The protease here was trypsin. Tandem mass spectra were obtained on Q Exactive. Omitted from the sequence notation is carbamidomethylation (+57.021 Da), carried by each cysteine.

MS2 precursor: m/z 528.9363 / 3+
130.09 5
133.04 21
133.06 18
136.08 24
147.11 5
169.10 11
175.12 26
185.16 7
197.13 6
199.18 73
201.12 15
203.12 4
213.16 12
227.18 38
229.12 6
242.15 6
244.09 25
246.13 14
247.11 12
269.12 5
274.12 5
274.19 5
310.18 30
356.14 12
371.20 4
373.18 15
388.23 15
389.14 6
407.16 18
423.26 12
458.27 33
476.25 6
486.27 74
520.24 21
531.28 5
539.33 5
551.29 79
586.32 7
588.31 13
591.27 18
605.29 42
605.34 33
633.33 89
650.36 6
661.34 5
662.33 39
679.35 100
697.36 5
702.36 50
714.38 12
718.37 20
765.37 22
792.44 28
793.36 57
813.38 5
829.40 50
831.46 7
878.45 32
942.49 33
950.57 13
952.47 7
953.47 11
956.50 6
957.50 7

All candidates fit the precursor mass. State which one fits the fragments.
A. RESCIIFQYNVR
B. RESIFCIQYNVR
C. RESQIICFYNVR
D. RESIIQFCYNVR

B

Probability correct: 0.99
Assigned peaks:
133.04	imm C(cam)
136.08	imm Y
175.12	y1
201.12	internal SI
242.15	internal IQ
246.13	internal CI-CO
269.12	b2-NH3
274.12	internal CI
274.19	y2
371.20	y3-NH3
373.18	b3
388.23	y3
458.27	a4
486.27	b4
551.29	y4
605.34	a5
633.33	b5
662.33	y5-NH3
679.35	y5
765.37	a6
792.44	y6
793.36	b6
952.47	y7
Probable second peptide in the scan: ILDQYLYK (2+, m/z 528.29): y1 147.11, b2 227.18, y2 310.18, y3 423.26, y4 586.32, y5 714.38, y6 829.40, y7 942.49